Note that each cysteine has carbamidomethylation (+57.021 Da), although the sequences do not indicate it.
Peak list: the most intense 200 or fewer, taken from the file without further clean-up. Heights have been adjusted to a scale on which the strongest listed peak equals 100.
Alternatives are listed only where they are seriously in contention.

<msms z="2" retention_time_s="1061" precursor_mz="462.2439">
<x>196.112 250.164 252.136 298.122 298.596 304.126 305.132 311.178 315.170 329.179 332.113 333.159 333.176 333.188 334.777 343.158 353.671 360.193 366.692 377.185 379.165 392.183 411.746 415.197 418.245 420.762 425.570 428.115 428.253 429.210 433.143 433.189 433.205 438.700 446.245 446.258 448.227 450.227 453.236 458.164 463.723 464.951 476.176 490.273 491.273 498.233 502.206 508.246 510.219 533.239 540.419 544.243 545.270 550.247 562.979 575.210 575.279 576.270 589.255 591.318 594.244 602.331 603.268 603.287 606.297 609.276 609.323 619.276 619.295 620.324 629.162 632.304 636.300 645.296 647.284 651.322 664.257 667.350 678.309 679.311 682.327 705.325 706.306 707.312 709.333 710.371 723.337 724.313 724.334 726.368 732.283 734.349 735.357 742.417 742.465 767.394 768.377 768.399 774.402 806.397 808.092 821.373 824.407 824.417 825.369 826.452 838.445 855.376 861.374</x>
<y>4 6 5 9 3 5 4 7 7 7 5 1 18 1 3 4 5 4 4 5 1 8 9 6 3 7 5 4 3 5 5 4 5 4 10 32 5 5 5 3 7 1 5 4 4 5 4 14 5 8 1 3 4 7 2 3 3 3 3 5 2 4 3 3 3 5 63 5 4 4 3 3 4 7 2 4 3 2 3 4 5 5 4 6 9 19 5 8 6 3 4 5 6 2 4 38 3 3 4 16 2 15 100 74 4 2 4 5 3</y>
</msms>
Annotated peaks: 333.18 y(3) | 446.26 y(4) | 609.32 y(5) | 710.37 y(6) | 767.39 y(7) | 824.42 y(8) | 315.17 b(4) | 591.32 b(6) | 428.25 y(4)-18 | 806.40 y(8)-18 | 196.11 b(3)-18 | 453.24 prec-18^2+ | 392.18 internal YLD | 768.40 y(7) 13C
Call: VGGTYLDAK
ID confidence: secure, 99%
Formula: C41H66N10O14 | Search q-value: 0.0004 | Species: Caulobacter vibrioides | Measured neutral mass: 922.473 Da | Residues whose order the peaks leave open: D7-K9

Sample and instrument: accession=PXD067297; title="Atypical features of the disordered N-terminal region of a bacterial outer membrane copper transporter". Sample from Caulobacter vibrioides NA1000. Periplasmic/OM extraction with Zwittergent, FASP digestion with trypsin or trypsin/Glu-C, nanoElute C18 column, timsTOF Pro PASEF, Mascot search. The sample: strain: NA1000; medium: PYE. For digestion, trypsin was used. MS instrument: timsTOF Pro.